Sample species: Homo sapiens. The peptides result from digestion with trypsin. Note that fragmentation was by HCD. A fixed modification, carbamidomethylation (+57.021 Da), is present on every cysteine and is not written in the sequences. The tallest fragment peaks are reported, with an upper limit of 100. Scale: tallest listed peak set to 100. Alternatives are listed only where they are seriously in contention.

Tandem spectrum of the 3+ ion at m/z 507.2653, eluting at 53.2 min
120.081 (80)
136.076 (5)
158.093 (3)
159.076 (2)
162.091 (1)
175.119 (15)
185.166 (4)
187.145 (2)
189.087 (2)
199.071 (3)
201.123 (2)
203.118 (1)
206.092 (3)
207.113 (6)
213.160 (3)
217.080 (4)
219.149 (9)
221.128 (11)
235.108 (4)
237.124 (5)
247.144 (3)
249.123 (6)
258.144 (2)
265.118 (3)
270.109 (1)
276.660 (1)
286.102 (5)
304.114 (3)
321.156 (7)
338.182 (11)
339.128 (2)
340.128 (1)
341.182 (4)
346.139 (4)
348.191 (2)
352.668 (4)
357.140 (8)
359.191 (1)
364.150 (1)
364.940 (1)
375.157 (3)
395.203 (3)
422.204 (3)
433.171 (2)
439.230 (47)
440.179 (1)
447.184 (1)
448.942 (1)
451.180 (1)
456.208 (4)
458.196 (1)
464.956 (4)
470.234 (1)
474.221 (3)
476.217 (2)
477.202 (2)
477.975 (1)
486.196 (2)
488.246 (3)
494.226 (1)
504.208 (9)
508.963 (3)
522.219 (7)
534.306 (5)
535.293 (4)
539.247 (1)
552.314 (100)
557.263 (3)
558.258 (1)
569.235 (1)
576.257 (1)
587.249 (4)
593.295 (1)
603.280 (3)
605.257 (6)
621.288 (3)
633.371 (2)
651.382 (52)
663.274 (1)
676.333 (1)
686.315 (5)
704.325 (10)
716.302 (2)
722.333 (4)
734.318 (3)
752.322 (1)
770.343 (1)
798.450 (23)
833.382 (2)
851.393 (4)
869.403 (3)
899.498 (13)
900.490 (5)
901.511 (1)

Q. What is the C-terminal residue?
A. The residue is arginine (R).

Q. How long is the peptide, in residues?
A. Number of residues: 13.

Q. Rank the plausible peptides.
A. FSESAVTFVLTYR - 99%

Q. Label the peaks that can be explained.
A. {"immonium F": 120.081, "immonium Y": 136.076, "y1-NH3": 158.093, "SA internal": 159.076, "y1": 175.119, "VL-CO internal": 185.166, "SE-CO internal": 189.087, "SE-H2O internal": 199.071, "VT internal": 201.123, "a2": 207.113, "VL internal": 213.160, "SE internal": 217.080, "FV-CO internal": 219.149, "TF-CO internal": 221.128, "b2": 235.108, "TY-CO internal": 237.124, "FV internal": 247.144, "TF internal": 249.123, "SAV internal": 258.144, "TY internal": 265.118, "y4 2+": 276.660, "SES-H2O internal": 286.102, "SES internal": 304.114, "y2-NH3": 321.156, "y2": 338.182, "b3-H2O": 346.139, "VTF internal": 348.191, "SAVT internal": 359.191, "b3": 364.150, "y3-NH3": 422.204, "b4-H2O": 433.171, "y3": 439.230, "b4": 451.180, "a5": 494.226, "b5-H2O": 504.208, "b5": 522.219, "y4-H2O": 534.306, "y4-NH3": 535.293, "y4": 552.314, "a6": 593.295, "b6-H2O": 603.280, "b6": 621.288, "y5-H2O": 633.371, "y5": 651.382, "b7-H2O": 704.325, "b7": 722.333, "y6": 798.450, "b8-H2O": 851.393, "b8": 869.403, "y7": 899.498}